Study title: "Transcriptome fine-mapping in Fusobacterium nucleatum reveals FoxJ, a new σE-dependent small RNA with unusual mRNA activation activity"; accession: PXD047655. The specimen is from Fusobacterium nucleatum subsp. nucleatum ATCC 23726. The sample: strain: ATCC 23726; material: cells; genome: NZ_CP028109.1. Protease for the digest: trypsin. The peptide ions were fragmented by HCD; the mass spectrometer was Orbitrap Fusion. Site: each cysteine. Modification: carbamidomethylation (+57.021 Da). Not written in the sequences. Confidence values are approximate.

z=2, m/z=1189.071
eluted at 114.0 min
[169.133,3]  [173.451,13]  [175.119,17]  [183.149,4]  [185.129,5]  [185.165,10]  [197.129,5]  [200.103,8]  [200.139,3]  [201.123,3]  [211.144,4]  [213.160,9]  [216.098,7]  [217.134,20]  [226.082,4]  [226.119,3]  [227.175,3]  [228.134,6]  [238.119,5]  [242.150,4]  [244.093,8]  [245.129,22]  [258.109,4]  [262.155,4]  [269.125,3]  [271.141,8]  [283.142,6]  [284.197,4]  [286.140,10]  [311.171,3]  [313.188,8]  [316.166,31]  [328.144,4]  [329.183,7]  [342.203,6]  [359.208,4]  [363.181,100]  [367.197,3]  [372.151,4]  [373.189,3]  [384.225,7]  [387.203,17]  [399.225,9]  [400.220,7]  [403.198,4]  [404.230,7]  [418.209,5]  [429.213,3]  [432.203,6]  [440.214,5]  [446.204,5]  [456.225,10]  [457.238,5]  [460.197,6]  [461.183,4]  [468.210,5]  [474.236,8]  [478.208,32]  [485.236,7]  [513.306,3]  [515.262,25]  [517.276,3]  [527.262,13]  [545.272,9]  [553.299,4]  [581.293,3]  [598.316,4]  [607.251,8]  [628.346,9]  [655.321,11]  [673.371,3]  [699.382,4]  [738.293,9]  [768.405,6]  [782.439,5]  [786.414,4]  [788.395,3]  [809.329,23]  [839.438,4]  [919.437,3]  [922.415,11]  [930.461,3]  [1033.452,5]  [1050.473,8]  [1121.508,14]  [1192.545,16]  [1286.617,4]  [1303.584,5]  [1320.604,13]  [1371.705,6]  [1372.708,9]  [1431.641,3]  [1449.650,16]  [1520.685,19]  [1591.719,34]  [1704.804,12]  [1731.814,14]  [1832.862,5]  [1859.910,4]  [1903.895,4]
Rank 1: GTPFAAQIAAEQAAQIAMEN[Deamidated]GMR
Chance of being right: 99%
PTMs: deamidation on N20
Calculated mass: 2376.1202 Da
Intensity explained: 69%
Bond coverage: 18 of 22
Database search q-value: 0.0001
Precursor neutral mass: 2376.127 Da
Order not shown by the fragments: G1-F4, G21-M22
Peak assignments: 175.119 y1, 363.181 y3, 478.208 y4, 607.251 y5, 738.293 y6, 809.329 y7, 922.415 y8, 1050.473 y9, 1121.508 y10, 1192.545 y11, 1320.604 y12, 1449.650 y13, 1520.685 y14, 1591.719 y15, 1704.804 y16, 1832.862 y17, 1903.895 y18, 403.198 b4, 474.236 b5, 545.272 b6, 786.414 b8, 460.197 y4-H2O, 461.183 y4-NH3, 1033.452 y9-NH3, 1303.584 y12-NH3, 1431.641 y13-H2O, 238.119 b3-H2O, 456.225 b5-H2O, 527.262 b6-H2O, 655.321 b7-H2O, 768.405 b8-H2O, 839.438 b9-H2O, 228.134 a3, 517.276 a6, 185.129 internal-IA, 200.103 internal-AQ, 217.134 internal-PF-CO, 242.150 internal-QI, 245.129 internal-PF, 258.109 internal-EQ, 271.141 internal-AAQ, 313.188 internal-AQI, 316.166 internal-PFA, 384.225 internal-AAQI, 387.203 internal-PFAA, 418.209 internal-FAAQ, 515.262 internal-PFAAQ, 628.346 internal-PFAAQI